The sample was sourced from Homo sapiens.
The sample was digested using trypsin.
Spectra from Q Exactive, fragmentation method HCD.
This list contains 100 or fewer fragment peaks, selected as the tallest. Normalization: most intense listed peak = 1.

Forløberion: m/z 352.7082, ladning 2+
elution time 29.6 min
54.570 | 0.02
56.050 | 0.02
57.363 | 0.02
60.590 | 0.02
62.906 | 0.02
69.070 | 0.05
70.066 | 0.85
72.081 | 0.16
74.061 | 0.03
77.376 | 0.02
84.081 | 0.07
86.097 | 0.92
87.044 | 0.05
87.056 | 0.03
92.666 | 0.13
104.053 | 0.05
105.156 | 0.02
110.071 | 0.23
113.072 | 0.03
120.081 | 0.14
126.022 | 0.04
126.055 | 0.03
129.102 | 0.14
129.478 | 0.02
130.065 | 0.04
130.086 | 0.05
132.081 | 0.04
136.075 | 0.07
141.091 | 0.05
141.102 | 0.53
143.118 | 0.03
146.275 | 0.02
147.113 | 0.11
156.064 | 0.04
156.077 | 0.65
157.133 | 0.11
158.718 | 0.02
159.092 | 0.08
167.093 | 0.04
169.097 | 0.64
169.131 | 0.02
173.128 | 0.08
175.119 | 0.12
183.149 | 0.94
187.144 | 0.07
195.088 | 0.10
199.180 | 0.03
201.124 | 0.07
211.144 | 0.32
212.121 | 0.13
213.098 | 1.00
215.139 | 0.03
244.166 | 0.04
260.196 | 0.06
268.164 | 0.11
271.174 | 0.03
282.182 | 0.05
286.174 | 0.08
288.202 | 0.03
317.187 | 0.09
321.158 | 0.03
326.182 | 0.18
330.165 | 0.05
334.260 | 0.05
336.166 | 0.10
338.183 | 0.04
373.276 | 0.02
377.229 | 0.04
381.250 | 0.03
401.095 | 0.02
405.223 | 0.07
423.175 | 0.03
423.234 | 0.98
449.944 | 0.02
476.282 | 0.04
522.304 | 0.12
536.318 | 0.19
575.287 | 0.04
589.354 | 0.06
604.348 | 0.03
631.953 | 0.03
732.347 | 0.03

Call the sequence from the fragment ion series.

From precursor m/z 352.7082 and charge 2+, the neutral mass comes to 703.402 Da.

y series from the C-terminal end, starting value H2O + H+ (19.018):
y1 156.077: +137.059 = H
y2 213.098: +57.021 = G
y3 326.182: +113.084 = L/I
y4 423.234: +97.052 = P
y5 536.318: +113.084 = L/I
What is left from the last y ion to MH+: 168.09 = possibly A + P

b-ion series, N-terminus onward, starting at 1.007 (a proton):
b2 169.097: +168.090 = possibly A + P
b3 282.182: +113.085 = L/I

These singly charged ions give only part of the sequence: {168.090}LPLGH. L is written for L/I.

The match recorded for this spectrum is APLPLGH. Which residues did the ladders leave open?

The gap of 168.090 is AP, calculated 168.090.
The peptide's calculated mass is 703.402 Da.

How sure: very strong
Peaks accounted for:
70.066,imm P
86.097,imm L/I
110.071,imm H
141.102,a2
156.077,y1
169.097,b2
183.149,PL-CO internal
195.088,y2-H2O
211.144,PL internal
212.121,y4 2+
213.098,y2
268.164,PLG internal
282.182,b3
317.187,y6 2+
326.182,y3
381.250,LPLG internal
405.223,y4-H2O
423.234,y4
536.318,y5